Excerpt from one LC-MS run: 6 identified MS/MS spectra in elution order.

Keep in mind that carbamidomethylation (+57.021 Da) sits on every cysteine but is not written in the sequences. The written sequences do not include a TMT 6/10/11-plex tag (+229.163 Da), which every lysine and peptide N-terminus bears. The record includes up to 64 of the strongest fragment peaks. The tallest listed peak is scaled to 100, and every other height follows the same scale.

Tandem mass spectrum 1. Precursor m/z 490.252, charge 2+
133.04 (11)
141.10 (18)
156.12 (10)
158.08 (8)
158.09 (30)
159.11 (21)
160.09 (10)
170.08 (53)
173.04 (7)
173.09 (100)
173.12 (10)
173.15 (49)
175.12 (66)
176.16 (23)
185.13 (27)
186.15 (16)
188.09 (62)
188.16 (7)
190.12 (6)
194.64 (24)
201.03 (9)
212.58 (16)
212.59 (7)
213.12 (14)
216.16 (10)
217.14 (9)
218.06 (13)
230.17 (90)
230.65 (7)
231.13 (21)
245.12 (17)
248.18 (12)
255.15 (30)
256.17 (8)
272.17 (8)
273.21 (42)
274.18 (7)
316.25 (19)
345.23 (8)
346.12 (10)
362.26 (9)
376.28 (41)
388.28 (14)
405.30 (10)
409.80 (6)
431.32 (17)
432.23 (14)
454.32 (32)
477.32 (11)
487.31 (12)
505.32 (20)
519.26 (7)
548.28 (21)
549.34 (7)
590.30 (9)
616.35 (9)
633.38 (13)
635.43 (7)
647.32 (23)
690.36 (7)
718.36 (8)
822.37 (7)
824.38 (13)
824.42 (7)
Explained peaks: 158.09 is y1-NH3, 175.12 is y1, 230.17 is cleaved tag, 245.12 is y2-NH3, 432.23 is b2, 519.26 is b3, 548.28 is y6, 590.30 is b4, 647.32 is b5, 690.36 is a6, 718.36 is b6
Assignment: SDSAGASR 0.99
Organism: Mus musculus
Order not shown by the fragments: S1-D2

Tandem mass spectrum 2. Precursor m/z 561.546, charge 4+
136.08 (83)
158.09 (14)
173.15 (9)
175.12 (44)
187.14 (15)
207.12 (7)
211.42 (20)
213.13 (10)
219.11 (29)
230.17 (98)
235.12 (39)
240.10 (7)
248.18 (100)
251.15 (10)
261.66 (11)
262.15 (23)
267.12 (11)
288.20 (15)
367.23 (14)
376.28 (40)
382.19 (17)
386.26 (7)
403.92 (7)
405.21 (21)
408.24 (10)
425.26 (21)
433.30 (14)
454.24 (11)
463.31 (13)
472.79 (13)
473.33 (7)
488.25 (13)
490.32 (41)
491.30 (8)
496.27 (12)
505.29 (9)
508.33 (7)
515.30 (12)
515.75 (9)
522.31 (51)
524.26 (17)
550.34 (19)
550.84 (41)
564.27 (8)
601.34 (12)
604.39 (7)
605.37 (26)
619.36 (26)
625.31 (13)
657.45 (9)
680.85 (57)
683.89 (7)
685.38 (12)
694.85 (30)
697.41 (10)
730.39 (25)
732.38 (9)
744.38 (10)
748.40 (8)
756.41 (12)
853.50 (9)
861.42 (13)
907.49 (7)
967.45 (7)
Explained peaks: 136.08 is immonium Y, 158.09 is y1-NH3, 175.12 is y1, 213.13 is y3++, 230.17 is cleaved tag, 261.66 is y4++, 288.20 is y2, 367.23 is b1, 382.19 is b7+++, 408.24 is y3-NH3, 425.26 is y3, 496.27 is b2, 505.29 is y4-NH3, 515.75 is b6-NH3++, 522.31 is y4, 524.26 is b6++, 564.27 is b7-NH3++, 625.31 is b3, 685.38 is y5, 694.85 is b9++, 744.38 is b10++, 756.41 is y6
Assignment: HEEHERPPFVAYPHLR 0.99
Organism: Mus musculus
Order not shown by the fragments: H4-R6, P8-F9

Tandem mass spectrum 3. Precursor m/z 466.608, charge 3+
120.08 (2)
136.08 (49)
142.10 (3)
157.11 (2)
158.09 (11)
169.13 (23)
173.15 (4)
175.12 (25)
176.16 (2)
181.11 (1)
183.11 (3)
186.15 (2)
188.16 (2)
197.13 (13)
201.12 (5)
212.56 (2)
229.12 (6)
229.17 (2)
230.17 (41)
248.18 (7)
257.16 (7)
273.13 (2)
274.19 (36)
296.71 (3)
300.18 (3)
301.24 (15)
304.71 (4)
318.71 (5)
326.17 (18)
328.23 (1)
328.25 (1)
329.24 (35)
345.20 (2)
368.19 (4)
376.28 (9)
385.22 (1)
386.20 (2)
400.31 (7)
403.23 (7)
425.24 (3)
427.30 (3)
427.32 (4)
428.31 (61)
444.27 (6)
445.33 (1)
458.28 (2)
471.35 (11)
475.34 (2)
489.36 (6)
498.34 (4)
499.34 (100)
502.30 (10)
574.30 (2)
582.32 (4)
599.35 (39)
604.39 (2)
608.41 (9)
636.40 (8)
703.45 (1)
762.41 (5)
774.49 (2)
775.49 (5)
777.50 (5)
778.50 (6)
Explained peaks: 136.08 is immonium Y, 157.11 is y1-H2O, 158.09 is y1-NH3, 169.13 is PV-CO internal, 175.12 is y1, 197.13 is PV internal, 201.12 is VE-CO internal, 229.12 is VE internal, 230.17 is cleaved tag, 257.16 is y2-NH3, 274.19 is y2, 300.18 is y5++, 301.24 is a1, 318.71 is b4++, 326.17 is PVE internal, 329.24 is b1, 385.22 is y3-H2O, 386.20 is y3-NH3, 400.31 is a2, 403.23 is y3, 425.24 is PVEV internal, 428.31 is b2, 471.35 is a3, 499.34 is b3, 502.30 is y4, 582.32 is y5-NH3, 599.35 is y5, 608.41 is a4, 636.40 is b4, 762.41 is y6
Assignment: VVAHYPVEVR 0.99
Organism: Mus musculus
Order not shown by the fragments: none

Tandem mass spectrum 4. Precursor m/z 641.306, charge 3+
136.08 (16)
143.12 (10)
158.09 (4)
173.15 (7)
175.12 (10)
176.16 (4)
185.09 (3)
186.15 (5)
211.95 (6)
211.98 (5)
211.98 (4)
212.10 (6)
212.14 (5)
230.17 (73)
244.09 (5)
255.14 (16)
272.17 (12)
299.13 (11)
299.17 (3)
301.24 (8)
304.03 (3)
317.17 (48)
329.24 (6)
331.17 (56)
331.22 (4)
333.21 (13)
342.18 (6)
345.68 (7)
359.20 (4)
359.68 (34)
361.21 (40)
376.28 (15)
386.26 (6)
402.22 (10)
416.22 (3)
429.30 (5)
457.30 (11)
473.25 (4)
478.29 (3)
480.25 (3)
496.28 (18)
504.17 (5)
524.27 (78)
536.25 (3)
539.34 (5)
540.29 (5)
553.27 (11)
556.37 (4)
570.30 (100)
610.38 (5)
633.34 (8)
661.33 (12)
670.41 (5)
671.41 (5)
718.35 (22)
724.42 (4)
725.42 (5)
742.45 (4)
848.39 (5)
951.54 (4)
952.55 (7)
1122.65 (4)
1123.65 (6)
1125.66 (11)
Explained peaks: 136.08 is immonium Y, 158.09 is y1-NH3, 175.12 is y1, 185.09 is SP internal, 212.10 is PN internal, 230.17 is cleaved tag, 244.09 is QD internal, 255.14 is y2-NH3, 272.17 is y2, 299.13 is PNS internal, 299.17 is GIQ internal, 331.17 is b3++, 333.21 is a1, 342.18 is y3-NH3, 359.20 is y3, 359.68 is b4++, 361.21 is b1, 416.22 is b5++, 473.25 is y4, 480.25 is b6++, 496.28 is a2, 524.27 is b2, 553.27 is y5-NH3, 570.30 is y5, 633.34 is a3, 661.33 is b3, 718.35 is b4, 848.39 is y7
Assignment: MYHGIQDYDPNSPR 0.99
Organism: Mus musculus
Order not shown by the fragments: Y8-D9

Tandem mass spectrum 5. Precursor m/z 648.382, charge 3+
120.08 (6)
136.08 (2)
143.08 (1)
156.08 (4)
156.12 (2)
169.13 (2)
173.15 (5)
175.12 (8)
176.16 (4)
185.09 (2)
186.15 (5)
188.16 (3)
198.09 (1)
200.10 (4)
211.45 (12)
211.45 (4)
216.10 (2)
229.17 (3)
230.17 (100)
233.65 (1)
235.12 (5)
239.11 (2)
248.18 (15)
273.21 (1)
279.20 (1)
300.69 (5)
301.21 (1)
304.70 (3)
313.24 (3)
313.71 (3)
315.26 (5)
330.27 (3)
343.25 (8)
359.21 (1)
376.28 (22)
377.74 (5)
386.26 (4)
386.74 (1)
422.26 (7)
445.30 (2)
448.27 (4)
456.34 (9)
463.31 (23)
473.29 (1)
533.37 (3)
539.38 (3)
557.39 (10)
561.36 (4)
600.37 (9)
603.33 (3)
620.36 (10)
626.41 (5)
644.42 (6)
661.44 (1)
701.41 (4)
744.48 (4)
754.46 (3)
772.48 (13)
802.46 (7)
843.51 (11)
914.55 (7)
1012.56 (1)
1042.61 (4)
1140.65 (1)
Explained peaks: 230.17 is cleaved tag, 300.69 is y3++, 315.26 is a1, 343.25 is b1, 376.28 is y1, 445.30 is y2-H2O, 456.34 is b2, 463.31 is y2, 539.38 is b3-H2O, 557.39 is b3, 600.37 is y3, 626.41 is b4-H2O, 644.42 is b4, 701.41 is y4, 744.48 is a5, 754.46 is b5-H2O, 772.48 is b5, 802.46 is y5, 843.51 is b6, 914.55 is b7, 1012.56 is y7-NH3, 1042.61 is b8
Assignment: LITSQAAQVTTHSK 0.99
Organism: Mus musculus
Order not shown by the fragments: none

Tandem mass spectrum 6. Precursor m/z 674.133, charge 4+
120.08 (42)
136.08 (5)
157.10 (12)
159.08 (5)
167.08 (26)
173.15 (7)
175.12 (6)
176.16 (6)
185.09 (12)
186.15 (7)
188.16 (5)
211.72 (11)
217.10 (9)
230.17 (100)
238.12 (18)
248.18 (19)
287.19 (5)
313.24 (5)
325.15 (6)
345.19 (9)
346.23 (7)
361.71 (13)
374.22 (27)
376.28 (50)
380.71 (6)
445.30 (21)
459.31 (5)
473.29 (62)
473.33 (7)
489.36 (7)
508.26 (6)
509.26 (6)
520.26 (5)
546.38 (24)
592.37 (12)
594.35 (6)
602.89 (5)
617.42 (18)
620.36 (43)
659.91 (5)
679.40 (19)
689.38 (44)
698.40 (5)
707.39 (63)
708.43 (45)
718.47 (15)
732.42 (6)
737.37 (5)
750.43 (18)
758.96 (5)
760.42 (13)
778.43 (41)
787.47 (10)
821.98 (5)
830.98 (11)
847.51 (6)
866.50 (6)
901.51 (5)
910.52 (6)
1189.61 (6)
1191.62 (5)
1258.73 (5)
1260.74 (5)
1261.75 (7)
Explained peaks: 120.08 is immonium F, 157.10 is PS-CO internal, 159.08 is SA internal, 167.08 is PS-H2O internal, 185.09 is PS internal, 230.17 is cleaved tag, 287.19 is b1, 346.23 is a2, 374.22 is b2, 376.28 is y1, 445.30 is a3, 473.29 is b3, 489.36 is y2, 546.38 is y3, 592.37 is a4, 602.89 is y7++, 617.42 is y4, 620.36 is b4, 659.91 is y8++, 679.40 is a5, 689.38 is b5-H2O, 698.40 is PNKE internal, 707.39 is b5, 708.43 is y9++, 718.47 is y5, 750.43 is a6, 758.96 is y10++, 760.42 is b6-H2O, 778.43 is b6, 787.47 is y11++, 821.98 is y12-H2O++, 830.98 is y12++, 847.51 is y6, 866.50 is y13++, 901.51 is y14-NH3++
Assignment: GSVFSAPSASGTPNKETAGLK 0.99
Organism: Mus musculus
Order not shown by the fragments: P7-S8

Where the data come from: The sample originates from Mus musculus. Experimental condition: material: liver. Digestion of the proteins employed trypsin. Instrument | Q Exactive HF.